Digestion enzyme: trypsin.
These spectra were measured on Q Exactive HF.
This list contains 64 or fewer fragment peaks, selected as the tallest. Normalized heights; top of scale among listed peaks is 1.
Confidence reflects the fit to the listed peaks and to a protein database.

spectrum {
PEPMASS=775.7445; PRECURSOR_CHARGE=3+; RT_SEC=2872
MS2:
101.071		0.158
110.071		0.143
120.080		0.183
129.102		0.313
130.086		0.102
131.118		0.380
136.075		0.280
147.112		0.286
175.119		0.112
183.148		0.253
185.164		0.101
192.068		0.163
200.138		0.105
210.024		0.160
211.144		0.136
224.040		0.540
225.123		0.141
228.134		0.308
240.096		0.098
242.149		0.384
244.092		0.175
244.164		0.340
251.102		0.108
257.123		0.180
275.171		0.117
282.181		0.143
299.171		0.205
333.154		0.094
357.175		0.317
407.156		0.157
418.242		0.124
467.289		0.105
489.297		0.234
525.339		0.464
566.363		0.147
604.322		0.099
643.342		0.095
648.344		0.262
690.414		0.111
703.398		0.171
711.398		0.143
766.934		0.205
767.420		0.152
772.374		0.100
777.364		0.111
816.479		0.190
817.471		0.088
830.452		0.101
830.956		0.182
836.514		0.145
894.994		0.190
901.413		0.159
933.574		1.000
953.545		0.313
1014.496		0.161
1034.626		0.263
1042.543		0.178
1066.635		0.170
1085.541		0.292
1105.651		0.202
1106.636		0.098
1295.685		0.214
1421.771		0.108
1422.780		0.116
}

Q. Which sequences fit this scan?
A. LQDYQQQGAQVLHLVDLTGAK 0.99

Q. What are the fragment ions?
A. 101.071 = imm. Q, 110.071 = imm. H, 129.102 = y1-H2O, 130.086 = y1-NH3, 136.075 = imm. Y, 147.112 = y1, 200.138 = y2-H2O, 225.123 = b2-NH3, 242.149 = b2, 257.123 = int(QGA), 275.171 = y3, 357.175 = b3, 407.156 = int(QDY), 489.297 = y5, 604.322 = y6, 703.398 = y7, 711.398 = y14^2+, 766.934 = y15-NH3^2+, 816.479 = y8, 830.452 = y16-H2O^2+, 830.956 = y16-NH3^2+, 894.994 = y17-NH3^2+, 953.545 = y9, 1042.543 = y19^2+, 1066.635 = y10
Probable second peptide in the scan: GGIAFATPPTIPLAPK [z=2] - 228.134 = b3, 244.164 = y2, 299.171 = b4, 525.339 = y5, 933.574 = y9, 1034.626 = y10, 1105.651 = y11